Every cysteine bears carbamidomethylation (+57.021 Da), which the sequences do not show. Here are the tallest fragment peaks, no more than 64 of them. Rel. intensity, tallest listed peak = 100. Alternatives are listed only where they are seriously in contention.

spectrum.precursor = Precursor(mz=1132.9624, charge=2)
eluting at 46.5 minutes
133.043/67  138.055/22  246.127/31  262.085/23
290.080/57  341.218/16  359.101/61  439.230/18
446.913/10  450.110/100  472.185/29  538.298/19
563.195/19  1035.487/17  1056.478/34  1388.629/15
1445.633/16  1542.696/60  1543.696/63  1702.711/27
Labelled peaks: 439.230 y(3) +TYR | 538.298 y(4) +V | 1056.478 y(9) | 1388.629 y(12) +GFQ | 1445.633 y(13) +G | 1542.696 y(14) +P | 290.080 b(2) +CE | 450.110 b(3) +C | 563.195 b(4) +I | 133.043 a(1) | 262.085 a(2) | 1543.696 y(14) isotope
Shortlist:
1) CECICPGGFQGTACEVTYR, 99%
PTMs: only the fixed ones | Theoretical neutral mass: 2263.9119 Da | Matched intensity: 70% | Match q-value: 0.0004 | Protein match: Complement component C8 beta chain (C8b, Q8BH35) | Location: 520-538 | Residues the ladder does not order: C1-E2, G8-Q10, G11-E15, T17-R19

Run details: Derived from Mus musculus. Recorded for this sample: strain: CD1; material: plasma; extract: heparin-bound fraction; health: normal pancreas. The proteins had been digested by trypsin. The mass spectrometer was Q Exactive.